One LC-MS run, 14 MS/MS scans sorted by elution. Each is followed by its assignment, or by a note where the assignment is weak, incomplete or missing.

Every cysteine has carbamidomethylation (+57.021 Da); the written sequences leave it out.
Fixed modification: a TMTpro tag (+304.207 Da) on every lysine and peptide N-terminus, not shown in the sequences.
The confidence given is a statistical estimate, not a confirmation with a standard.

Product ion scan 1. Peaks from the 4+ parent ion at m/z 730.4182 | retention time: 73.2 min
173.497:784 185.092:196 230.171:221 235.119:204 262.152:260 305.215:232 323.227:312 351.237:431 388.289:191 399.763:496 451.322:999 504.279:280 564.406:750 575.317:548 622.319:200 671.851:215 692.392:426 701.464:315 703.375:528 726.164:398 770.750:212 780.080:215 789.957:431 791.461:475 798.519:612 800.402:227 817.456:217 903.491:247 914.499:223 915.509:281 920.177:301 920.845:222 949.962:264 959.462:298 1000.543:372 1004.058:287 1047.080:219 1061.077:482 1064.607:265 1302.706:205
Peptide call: ATQSVPKEEISNNNPHLK (0.90)
Matched peaks: 451.322 y1, 564.406 y2, 798.519 y4, 399.763 y4^2+, 1061.077 b14^2+, 791.461 b5, 351.237 y3^2+, 789.957 b9^2+, 692.392 b4, 726.164 precursor-NH3^4+, 701.464 y3, 1004.058 b13^2+, 1064.607 y13^2+, 305.215 whole tag, 235.119 int(PH)

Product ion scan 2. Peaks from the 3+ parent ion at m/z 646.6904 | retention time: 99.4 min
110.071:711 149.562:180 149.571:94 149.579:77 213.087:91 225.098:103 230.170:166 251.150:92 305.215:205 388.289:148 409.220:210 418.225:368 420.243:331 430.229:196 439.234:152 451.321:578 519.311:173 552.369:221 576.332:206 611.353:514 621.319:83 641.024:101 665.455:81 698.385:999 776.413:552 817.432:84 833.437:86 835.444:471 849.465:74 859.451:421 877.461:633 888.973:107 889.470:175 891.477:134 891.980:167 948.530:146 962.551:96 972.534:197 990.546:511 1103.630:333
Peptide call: DVGAETLLHSCK (0.99)
Matched peaks: 698.385 y3, 110.071 imm H, 877.461 b6, 451.321 y1, 776.413 b5, 611.353 y2, 990.546 b7, 835.444 y4, 859.451 b6-H2O, 418.225 y4^2+, 1103.630 b8, 420.243 b1, 409.220 y4-H2O^2+, 576.332 b3, 305.215 whole tag, 972.534 b7-H2O, 519.311 b2, 948.530 y5, 225.098 int(HS), 641.024 precursor-NH3^3+, 962.551 a7, 251.150 int(LH), 817.432 y4-H2O, 849.465 a6

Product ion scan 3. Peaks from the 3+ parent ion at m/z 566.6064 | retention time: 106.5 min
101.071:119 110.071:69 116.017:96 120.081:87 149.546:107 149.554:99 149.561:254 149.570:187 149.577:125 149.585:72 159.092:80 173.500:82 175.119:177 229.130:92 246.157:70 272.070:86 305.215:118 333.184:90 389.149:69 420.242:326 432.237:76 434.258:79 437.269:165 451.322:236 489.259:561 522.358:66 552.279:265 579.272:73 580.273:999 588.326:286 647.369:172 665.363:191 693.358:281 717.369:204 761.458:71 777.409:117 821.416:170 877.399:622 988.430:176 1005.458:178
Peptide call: DCIQCEVGWAR (0.99)
Matched peaks: 580.273 b2, 877.399 y7, 489.259 y4, 420.242 b1, 588.326 y5, 693.358 b3, 552.279 a2, 717.369 y6, 665.363 a3, 1005.458 y8, 175.119 y1, 988.430 y8-NH3, 821.416 b4, 101.071 imm Q, 305.215 whole tag, 229.130 y2-NH3, 159.092 imm W, 432.237 y3, 246.157 y2, 389.149 int(CEV)

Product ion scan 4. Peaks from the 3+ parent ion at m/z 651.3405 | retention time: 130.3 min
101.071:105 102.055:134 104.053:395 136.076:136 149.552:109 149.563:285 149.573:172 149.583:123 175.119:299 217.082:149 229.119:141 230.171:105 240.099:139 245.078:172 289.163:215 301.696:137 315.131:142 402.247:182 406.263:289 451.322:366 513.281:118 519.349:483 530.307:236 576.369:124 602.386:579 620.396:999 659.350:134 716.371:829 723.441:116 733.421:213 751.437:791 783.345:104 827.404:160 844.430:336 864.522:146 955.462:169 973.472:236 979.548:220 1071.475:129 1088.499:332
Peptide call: TITMLDEQGEQLNR (0.99)
Matched peaks: 620.396 b3, 716.371 y6, 751.437 b4, 602.386 b3-H2O, 519.349 b2, 104.053 imm M, 844.430 y7, 1088.499 y9, 175.119 y1, 406.263 b1, 530.307 y4, 973.472 y8, 979.548 b6, 289.163 y2, 733.421 b4-H2O, 402.247 y3, 245.078 int(DE), 955.462 y8-H2O, 827.404 y7-NH3, 217.082 int(DE-CO), 864.522 b5, 315.131 int(EQG), 229.119 int(LD), 659.350 y5, 102.055 imm E, 1071.475 y9-NH3, 513.281 y4-NH3, 723.441 a4, 101.071 imm Q

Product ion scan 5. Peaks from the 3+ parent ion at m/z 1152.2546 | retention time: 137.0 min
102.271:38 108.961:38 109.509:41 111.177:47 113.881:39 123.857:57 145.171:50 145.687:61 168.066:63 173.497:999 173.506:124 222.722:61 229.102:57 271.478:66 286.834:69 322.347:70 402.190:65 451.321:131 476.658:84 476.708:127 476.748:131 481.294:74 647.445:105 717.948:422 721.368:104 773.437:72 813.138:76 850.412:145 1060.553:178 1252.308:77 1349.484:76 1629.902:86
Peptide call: EASEEPLPMETEEEDPKEEPVK (0.90)
Matched peaks: 717.948 y7^2+, 1060.553 b7, 850.412 b5, 451.321 y1, 647.445 y3, 721.368 b4

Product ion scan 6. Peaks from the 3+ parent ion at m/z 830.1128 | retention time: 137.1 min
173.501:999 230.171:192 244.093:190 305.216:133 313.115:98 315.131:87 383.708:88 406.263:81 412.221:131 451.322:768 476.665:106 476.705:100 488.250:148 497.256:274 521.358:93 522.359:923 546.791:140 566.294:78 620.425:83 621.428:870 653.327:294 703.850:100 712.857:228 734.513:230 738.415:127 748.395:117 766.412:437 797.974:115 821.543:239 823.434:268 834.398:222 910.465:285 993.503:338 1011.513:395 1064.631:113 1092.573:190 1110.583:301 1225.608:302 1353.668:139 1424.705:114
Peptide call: TCSIGSTVDQANESIVAK (0.99)
Matched peaks: 522.359 y2, 621.428 y3, 451.322 y1, 766.412 b4, 1011.513 b7, 993.503 b7-H2O, 1225.608 b9, 1110.583 b8, 653.327 b3, 910.465 b6, 823.434 b5, 821.543 y5, 734.513 y4, 1092.573 b8-H2O, 244.093 int(DQ), 1353.668 b10, 305.216 whole tag, 738.415 a4, 748.395 b4-H2O, 1424.705 b11, 1064.631 y7, 315.131 int(DQA), 406.263 b1, 566.294 b2

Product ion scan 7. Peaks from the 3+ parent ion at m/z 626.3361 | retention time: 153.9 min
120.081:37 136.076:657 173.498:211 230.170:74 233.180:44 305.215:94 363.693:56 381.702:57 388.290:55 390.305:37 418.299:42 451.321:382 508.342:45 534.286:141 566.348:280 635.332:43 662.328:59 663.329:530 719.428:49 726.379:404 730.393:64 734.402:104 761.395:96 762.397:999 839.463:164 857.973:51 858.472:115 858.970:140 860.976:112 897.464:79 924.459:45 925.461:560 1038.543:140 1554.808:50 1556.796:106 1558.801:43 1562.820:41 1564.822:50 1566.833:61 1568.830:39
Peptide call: GGDEVYLLCDK (0.99)
Matched peaks: 762.397 b5, 136.076 imm Y, 925.461 b6, 663.329 b4, 726.379 y3, 451.321 y1, 566.348 y2, 839.463 y4, 534.286 b3, 1038.543 b7, 734.402 a5, 305.215 whole tag, 897.464 a6, 363.693 y3^2+, 635.332 a4

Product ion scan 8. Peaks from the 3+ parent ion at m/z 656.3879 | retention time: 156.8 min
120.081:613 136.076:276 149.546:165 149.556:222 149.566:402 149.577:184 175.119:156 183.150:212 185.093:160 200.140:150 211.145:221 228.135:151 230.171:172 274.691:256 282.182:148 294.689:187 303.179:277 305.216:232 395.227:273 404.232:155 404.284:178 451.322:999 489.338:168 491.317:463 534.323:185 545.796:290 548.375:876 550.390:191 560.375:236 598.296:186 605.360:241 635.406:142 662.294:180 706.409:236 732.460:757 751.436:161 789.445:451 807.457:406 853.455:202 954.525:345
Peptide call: VSSQTFPLAPSPK (0.99)
Matched peaks: 451.322 y1, 548.375 y2, 732.460 y4, 120.081 imm F, 491.317 b2, 789.445 b5-H2O, 807.457 b5, 954.525 b6, 274.691 y2^2+, 706.409 b4, 305.216 whole tag, 211.145 int(PL), 183.150 int(PL-CO), 404.284 b1, 185.093 int(PS), 282.182 int(PLA), 635.406 y3

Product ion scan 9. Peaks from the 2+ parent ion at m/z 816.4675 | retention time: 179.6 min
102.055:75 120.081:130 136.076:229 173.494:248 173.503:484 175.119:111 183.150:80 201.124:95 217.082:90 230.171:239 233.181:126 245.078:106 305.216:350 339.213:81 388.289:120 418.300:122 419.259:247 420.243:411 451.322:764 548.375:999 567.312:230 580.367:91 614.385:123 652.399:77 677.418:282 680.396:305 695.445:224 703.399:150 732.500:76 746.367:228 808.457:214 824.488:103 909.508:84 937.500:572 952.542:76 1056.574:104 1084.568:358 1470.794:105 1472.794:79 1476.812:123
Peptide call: DFIQEFPK (0.99)
Matched peaks: 548.375 y2, 451.322 y1, 937.500 b5, 420.243 b1, 1084.568 b6, 305.216 whole tag, 680.396 b3, 567.312 b2, 695.445 y3, 808.457 b4, 120.081 imm F, 1056.574 a6, 824.488 y4, 909.508 a5, 652.399 a3, 952.542 y5, 102.055 imm E

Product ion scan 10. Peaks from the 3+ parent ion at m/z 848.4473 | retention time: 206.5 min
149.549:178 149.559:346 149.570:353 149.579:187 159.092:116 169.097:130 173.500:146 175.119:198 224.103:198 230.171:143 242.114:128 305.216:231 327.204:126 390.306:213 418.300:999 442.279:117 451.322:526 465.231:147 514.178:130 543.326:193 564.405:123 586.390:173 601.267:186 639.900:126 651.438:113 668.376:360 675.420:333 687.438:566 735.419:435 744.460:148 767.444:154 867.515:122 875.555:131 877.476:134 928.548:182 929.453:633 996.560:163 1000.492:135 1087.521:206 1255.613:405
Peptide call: GLVSTLQSATEQM(ox)AATVSSSVR (0.60) / HAYVSFKPCM(ox)TRHER (0.05)
Matched peaks under the best match: 305.216 whole tag, 175.119 y1, 744.460 b5-H2O, 877.476 y9, 875.555 b6

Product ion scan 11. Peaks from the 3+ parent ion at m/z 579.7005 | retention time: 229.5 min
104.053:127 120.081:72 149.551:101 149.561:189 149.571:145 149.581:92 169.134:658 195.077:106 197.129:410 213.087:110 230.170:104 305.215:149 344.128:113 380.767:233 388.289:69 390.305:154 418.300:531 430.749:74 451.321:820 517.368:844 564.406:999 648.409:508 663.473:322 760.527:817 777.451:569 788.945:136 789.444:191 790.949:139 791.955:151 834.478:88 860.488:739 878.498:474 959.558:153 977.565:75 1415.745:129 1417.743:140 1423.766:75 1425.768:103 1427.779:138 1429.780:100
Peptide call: IVMETVPVLK (0.99)
Matched peaks: 564.406 y2, 517.368 b2, 451.321 y1, 760.527 y4, 860.488 b5-H2O, 169.134 int(VP-CO), 777.451 b4, 418.300 b1, 648.409 b3, 878.498 b5, 197.129 int(VP), 663.473 y3, 380.767 y4^2+, 390.305 a1, 959.558 b6-H2O, 305.215 whole tag, 104.053 imm M, 977.565 b6

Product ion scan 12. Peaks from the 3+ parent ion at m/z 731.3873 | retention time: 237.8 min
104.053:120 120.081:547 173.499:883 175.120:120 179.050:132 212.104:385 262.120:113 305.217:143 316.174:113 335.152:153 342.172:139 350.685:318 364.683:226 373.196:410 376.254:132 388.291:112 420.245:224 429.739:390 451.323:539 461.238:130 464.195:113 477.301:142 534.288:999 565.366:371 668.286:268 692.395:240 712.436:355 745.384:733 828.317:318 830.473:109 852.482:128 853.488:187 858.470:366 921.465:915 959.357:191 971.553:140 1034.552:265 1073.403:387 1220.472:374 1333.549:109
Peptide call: ATSQGGDLMSDLFNK (0.99)
Matched peaks: 921.465 b7, 120.081 imm F, 451.323 y1, 565.366 y2, 712.436 y3, 1034.552 b8, 692.395 b4, 305.217 whole tag, 477.301 b2, 376.254 b1, 104.053 imm M

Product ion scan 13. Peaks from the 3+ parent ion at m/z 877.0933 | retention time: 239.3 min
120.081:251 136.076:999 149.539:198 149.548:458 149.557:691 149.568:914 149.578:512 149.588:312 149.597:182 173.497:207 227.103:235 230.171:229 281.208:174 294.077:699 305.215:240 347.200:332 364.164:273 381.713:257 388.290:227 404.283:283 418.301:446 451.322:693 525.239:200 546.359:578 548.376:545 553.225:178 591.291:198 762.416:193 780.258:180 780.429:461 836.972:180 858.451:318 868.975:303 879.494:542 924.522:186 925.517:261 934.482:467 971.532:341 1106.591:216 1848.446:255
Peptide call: LQM(ox)SVPGILNPHEIPEEMCD (0.90)
Matched peaks: 294.077 y2, 546.359 b2, 879.494 b5, 780.429 b4, 418.301 b1, 868.975 b13^2+, 364.164 int(PHE), 925.517 b14^2+, 305.215 whole tag, 762.416 b4-H2O, 780.258 y6

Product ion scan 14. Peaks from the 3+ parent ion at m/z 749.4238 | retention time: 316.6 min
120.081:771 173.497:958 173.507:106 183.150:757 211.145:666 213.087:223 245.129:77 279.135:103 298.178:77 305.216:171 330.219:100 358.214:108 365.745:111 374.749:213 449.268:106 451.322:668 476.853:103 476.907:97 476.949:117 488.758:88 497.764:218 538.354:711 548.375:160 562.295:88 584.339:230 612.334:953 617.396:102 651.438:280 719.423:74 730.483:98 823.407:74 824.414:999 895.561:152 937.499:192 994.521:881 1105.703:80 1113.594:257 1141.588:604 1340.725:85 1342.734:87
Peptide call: SGYPDIGFPLFPLSK (0.90)
Matched peaks: 824.414 b5, 612.334 b3, 994.521 b7, 120.081 imm F, 183.150 int(PL-CO), 538.354 y2, 451.322 y1, 211.145 int(PL), 1141.588 b8, 651.438 y3, 1113.594 a8, 584.339 a3, 213.087 int(PD), 374.749 y4^2+, 937.499 b6, 305.216 whole tag, 895.561 y5, 365.745 y4-H2O^2+, 358.214 int(FPL), 449.268 b2, 730.483 y4-H2O, 1105.703 y7, 245.129 int(FP), 298.178 int(PLS)

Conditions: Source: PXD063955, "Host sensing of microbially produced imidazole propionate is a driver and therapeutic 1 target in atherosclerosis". The sample was obtained from Mus musculus. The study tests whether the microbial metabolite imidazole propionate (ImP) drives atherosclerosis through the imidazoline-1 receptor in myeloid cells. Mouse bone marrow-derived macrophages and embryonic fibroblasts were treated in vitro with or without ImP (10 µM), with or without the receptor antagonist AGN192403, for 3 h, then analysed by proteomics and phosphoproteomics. Peptides were generated by digestion with trypsin. The measurements used Orbitrap Fusion as the mass spectrometer and HCD for fragmentation.